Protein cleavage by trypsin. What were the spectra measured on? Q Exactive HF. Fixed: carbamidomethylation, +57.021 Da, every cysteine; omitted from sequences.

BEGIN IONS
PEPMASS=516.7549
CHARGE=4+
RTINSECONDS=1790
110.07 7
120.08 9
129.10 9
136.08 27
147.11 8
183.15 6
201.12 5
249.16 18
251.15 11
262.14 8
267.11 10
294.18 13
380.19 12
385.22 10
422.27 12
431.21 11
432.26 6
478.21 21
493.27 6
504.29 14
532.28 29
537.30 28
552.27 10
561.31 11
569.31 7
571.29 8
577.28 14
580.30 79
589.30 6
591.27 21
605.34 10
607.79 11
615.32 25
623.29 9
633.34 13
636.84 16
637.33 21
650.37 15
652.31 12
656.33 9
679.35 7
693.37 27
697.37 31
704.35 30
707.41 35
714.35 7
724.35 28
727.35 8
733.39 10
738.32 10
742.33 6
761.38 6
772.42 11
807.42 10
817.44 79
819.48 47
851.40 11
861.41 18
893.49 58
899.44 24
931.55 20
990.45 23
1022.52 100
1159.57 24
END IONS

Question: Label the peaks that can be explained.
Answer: 147.11: y1+, 262.14: y2+, 478.21: y4+, 577.28: y5+, 724.35: y6+, 861.41: y7+, 431.21: y7++, 990.45: y8+, 552.27: y9++, 652.31: y11++, 385.22: b3+, 532.28: b4+, 633.34: b5+, 761.38: b6+, 129.10: y1-H2O+, 607.79: y10-H2O++, 120.08: b2-NH3++, 615.32: b5-H2O+, 504.29: a4+, 605.34: a5+, 380.19: IEH internal, 110.07: Imm-H

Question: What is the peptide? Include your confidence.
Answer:
1) VREFTQAEIEHFVSEDK, probability 0.99
Probable second peptide in the scan: YLIHEWGIDKFK (3+), giving 294.18: y2+, 422.27: y3+, 537.30: y4+, 707.41: y6+, 893.49: y7+, 899.44: b7+, 1022.52: y8+